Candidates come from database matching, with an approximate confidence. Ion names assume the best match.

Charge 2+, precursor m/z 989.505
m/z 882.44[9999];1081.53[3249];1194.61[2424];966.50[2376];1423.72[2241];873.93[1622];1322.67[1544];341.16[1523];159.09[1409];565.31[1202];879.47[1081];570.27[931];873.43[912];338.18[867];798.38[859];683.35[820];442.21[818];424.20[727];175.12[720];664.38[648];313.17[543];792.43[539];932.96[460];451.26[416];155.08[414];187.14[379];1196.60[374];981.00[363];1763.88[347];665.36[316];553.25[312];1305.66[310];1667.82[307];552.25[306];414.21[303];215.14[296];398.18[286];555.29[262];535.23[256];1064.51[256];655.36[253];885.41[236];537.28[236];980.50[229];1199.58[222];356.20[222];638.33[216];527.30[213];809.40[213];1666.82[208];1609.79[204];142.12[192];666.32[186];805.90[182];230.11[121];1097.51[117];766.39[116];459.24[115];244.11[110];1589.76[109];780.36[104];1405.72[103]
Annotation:
ion	m/z
y1 +R	175.12
y2 +Y	338.18
y3 +L	451.26
y4 +N	565.31
y5 +V	664.38
y6 +Q	792.43
y7 +S	879.47
y8 +S	966.50
y9 +D	1081.53
y10 +L	1194.61
y11 +Q	1322.67
y12 +T	1423.72
y13 +W	1609.79
y14 +G	1666.82
y15 +P	1763.88
y15^2	882.44
y16^2 +T	932.96
b2 +LT	215.14
b5 +PGW	555.29
y15-H2O^2	873.43
y15-NH3^2	873.93
b5-H2O	537.28
b6-H2O	638.33
b7-H2O	766.39
a2	187.14
a5	527.30
p-H2O^2	980.50
p-NH3^2	981.00
int PG	155.08
int TQ	230.11
int GW	244.11
int PGW	341.16
int TPGW	442.21
int PGWTQ	570.27
int PGWTQL	683.35
imm. W	159.09
y14 iso1	1667.82
Putative peptide: LTPGWTQLDSSQVNLYR, 99%
Modifications: none | Monoisotopic mass: 1976.9956 Da | Share of listed intensity explained: 85% | Cleavages seen: 16 of 16 | Source protein: Zinc finger protein with KRAB and SCAN domains 4 (ZKSCAN4, Q969J2) | Protein positions: 230-246 | Observed mass: 1976.995 Da

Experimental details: The sample was obtained from Homo sapiens. Spectra were acquired by HCD fragmentation.